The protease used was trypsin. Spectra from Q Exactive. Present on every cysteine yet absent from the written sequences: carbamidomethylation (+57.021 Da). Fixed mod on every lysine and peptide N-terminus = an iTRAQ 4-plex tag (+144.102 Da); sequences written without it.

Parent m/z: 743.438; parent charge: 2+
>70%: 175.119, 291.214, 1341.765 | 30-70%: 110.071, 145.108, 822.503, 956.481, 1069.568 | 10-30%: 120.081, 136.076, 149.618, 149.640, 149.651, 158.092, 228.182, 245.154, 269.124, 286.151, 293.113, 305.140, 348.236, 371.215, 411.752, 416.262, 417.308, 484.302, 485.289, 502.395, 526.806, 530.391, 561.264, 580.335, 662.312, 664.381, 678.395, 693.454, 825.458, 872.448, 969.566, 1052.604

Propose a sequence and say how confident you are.
* KIYEFTLQR (firm)

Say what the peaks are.
175.119: y1, 145.108: tag ion, 1069.568: y8, 956.481: y7, 822.503: b4, 664.381: y5, 158.092: y1-NH3, 286.151: y2-NH3, 120.081: imm. F, 485.289: b5^2, 417.308: b1, 1052.604: b6-H2O, 136.076: imm. Y, 411.752: b4^2, 526.806: b6-H2O^2, 693.454: b3, 530.391: b2, 502.395: a2, 293.113: int YE, 416.262: y3, 969.566: b5

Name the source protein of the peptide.
Unconventional myosin-Ib (Myo1b, P46735), residues 839 to 847.

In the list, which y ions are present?
y1, y3, y5, y7 and y8.

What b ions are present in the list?
b1, b2, b3, b4 and b5.